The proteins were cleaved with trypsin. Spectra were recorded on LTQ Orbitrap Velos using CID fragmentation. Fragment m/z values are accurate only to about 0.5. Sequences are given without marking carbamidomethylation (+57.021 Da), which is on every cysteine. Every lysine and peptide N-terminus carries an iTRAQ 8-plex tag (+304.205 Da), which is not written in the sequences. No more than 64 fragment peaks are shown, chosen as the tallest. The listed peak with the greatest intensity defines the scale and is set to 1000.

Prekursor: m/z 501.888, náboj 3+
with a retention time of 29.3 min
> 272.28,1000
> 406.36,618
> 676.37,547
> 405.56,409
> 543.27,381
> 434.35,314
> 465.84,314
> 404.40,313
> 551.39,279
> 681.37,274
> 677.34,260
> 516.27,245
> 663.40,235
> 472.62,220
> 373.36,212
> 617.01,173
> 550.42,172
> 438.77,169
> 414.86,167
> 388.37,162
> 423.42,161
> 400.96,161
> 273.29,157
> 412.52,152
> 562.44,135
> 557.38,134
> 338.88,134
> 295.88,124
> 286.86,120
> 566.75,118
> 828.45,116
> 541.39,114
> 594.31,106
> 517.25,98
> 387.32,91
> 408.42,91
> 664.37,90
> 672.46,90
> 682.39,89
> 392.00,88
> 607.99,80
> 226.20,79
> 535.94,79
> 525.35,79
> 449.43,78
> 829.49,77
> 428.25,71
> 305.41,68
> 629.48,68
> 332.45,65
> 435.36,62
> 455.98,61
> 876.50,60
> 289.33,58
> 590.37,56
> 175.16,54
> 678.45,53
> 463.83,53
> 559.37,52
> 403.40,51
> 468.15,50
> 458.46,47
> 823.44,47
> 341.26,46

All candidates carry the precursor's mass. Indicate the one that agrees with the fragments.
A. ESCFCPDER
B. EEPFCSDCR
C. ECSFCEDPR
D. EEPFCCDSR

The answer is C.

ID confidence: 0.99
Assigned peaks: y1 at 175.16; y2 at 272.28; y5^2 at 338.88; y3 at 387.32; a1 at 406.36; y6^2 at 412.52; b4^2 at 414.86; b1 at 434.35; b1 M+1 at 435.36; y7^2 at 455.98; y4 at 516.27; y4 M+1 at 517.25; y8^2 at 535.94; b6-H2O^2 at 550.42; b6^2 at 559.37; b2 at 594.31; b7-H2O^2 at 607.99; b7^2 at 617.01; b3-H2O at 663.40; b3-H2O M+1 at 664.37; y5 at 676.37; y5 M+1 at 677.34; b3 at 681.37; b3 M+1 at 682.39; y6 at 823.44; b4 at 828.45; b4 M+1 at 829.49